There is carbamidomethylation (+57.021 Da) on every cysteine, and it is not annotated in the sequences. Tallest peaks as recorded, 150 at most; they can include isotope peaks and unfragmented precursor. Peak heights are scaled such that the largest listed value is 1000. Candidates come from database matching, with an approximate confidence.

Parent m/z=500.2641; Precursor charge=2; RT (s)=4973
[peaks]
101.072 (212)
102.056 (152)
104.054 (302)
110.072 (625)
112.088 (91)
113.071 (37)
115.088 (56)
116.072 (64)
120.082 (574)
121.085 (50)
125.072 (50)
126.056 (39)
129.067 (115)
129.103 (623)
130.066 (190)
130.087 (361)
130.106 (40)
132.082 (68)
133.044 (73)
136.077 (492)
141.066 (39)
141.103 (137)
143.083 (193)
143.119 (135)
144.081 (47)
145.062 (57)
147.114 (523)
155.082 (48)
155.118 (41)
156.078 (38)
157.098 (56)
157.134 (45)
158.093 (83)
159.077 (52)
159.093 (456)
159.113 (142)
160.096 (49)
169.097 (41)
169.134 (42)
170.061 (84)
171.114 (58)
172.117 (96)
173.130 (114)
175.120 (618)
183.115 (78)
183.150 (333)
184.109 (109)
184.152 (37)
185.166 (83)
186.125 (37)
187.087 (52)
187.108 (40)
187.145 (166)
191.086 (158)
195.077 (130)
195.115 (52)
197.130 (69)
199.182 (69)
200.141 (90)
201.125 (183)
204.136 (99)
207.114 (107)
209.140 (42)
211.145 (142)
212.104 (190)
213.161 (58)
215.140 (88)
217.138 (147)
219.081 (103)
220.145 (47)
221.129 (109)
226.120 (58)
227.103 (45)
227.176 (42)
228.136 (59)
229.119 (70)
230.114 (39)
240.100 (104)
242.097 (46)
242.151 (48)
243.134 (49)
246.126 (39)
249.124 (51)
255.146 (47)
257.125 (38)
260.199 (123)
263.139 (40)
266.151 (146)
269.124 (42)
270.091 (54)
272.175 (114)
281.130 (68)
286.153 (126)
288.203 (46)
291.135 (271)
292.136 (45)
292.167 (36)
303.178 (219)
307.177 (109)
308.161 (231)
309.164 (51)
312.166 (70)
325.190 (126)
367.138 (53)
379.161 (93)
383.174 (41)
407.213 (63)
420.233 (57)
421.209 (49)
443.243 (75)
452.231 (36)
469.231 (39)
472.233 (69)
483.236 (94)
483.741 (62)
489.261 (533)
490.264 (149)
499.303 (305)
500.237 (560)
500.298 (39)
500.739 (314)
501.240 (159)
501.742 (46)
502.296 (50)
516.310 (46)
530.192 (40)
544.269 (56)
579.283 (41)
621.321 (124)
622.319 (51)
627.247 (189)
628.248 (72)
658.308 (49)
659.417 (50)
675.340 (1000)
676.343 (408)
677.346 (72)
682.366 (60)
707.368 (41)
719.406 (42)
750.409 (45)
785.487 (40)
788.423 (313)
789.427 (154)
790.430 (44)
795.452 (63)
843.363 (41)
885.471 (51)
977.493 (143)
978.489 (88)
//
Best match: NPLWWQR (confidence 0.99)
Chemical formula: C48H66N14O10 | Bonds covered: 6 of 6 | Source protein: DUF4536 domain-containing protein (CAALFM_CR03870WA, Q5A030) | Order not fixed by the main ion series: none
Annotated peaks: 675.340 (y4), 175.120 (y1), 489.261 (y3), 159.093 (W immonium), 676.343 (y4 M+1), 788.423 (y5), 308.161 (b3-NH3), 303.178 (y2), 101.072 (Q immonium), 212.104 (b2), 789.427 (y5 M+1), 490.264 (y3 M+1), 195.077 (b2-NH3), 286.153 (y2-NH3), 325.190 (b3), 184.109 (a2), 307.177 (b3-H2O), 112.088 (R-NH3 immonium), 158.093 (y1-NH3), 443.243 (y6++), 677.346 (y4 M+2), 472.233 (y3-NH3), 309.164 (b3-NH3 M+1), 885.471 (y6), 160.096 (W immonium M+1), 658.308 (y4-NH3), 790.430 (y5 M+2)

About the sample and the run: Origin (species): Candida albicans. Recorded for this sample: material: isolated mitochondria; extract: FASP trypsin digest. Proteins were proteolysed with trypsin. How were the spectra acquired? On LTQ Orbitrap Elite, using HCD.